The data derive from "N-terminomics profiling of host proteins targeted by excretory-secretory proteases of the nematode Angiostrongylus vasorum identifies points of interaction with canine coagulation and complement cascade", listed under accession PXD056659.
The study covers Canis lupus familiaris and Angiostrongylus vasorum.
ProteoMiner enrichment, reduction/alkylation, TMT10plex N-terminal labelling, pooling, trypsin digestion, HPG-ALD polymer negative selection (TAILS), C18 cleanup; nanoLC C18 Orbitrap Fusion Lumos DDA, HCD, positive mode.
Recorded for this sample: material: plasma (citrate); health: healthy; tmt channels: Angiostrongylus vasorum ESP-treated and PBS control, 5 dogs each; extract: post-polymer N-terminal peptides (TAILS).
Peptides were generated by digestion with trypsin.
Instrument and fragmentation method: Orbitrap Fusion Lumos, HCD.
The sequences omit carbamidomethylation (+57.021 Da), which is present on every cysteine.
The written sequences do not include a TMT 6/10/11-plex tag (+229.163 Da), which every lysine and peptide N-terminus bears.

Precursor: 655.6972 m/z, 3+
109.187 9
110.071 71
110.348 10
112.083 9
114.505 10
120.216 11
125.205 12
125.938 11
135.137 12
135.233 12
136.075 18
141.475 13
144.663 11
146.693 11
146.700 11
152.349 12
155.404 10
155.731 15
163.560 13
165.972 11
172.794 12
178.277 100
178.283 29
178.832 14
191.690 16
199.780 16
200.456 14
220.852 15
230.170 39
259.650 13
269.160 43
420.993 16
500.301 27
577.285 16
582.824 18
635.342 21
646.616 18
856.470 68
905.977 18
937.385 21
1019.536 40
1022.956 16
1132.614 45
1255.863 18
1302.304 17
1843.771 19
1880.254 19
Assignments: {"y_2": 269.160, "b_3": 500.301, "b_6": 856.470, "b_7": 1019.536, "b_8": 1132.614, "b_9 2+": 635.342, "imm H": 110.071, "imm Y": 136.075, "intact tag": 230.170}
Match: GVNLQDYLHVTNIHL
Estimated confidence: 0.70
Precursor neutral mass: 1964.070 Da